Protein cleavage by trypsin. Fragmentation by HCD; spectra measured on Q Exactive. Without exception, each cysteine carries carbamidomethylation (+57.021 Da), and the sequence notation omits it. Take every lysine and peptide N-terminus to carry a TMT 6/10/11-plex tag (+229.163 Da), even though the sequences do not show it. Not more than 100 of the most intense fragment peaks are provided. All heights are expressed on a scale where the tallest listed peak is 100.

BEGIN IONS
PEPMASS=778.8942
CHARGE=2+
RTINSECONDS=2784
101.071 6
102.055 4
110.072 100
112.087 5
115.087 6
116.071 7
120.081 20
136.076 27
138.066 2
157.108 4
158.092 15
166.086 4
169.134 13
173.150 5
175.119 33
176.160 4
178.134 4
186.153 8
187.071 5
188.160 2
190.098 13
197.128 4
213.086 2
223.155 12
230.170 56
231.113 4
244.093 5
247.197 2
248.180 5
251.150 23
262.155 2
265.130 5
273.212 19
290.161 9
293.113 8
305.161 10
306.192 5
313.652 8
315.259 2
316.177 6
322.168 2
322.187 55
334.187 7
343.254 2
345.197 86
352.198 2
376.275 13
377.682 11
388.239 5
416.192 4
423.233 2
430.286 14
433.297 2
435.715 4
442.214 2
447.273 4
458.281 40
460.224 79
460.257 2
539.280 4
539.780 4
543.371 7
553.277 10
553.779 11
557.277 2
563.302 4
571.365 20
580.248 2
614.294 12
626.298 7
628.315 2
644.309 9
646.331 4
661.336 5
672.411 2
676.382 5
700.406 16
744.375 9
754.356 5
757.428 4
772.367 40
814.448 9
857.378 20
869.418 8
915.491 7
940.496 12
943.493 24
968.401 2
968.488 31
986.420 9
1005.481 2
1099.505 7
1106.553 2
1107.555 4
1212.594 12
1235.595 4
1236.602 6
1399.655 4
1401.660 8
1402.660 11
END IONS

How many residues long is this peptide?
11 residues in total.

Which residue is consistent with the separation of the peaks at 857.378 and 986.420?
Taking the difference yields 129.042, in agreement with glutamate (E), residue mass 129.043.

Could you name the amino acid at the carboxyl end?
Arginine, symbol R.

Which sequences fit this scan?
DLIEGGEYEFR
Conf.: 99%

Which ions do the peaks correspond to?
| m/z | ion |
|---|---|
| 102.055 | imm E |
| 112.087 | imm R-NH3 |
| 120.081 | imm F |
| 136.076 | imm Y |
| 157.108 | y1-H2O |
| 158.092 | y1-NH3 |
| 175.119 | y1 |
| 230.170 | cleaved tag |
| 244.093 | int(EGG) |
| 305.161 | y2-NH3 |
| 322.187 | y2 |
| 345.197 | b1 |
| 430.286 | a2 |
| 458.281 | b2 |
| 543.371 | a3 |
| 571.365 | b3 |
| 614.294 | y4 |
| 672.411 | a4 |
| 700.406 | b4 |
| 757.428 | b5 |
| 814.448 | b6 |
| 857.378 | y7 |
| 943.493 | b7 |
| 968.401 | y8-H2O |
| 986.420 | y8 |
| 1099.505 | y9 |
| 1106.553 | b8 |
| 1212.594 | y10 |
| 1235.595 | b9 |
| 1236.602 | b9 iso1 |

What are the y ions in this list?
y1, y2, y4, y7, y8, y9 and y10.

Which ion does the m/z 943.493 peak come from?
That peak, m/z 943.493, is b7: the first 7 residues (DLIEGGE), charge 1+.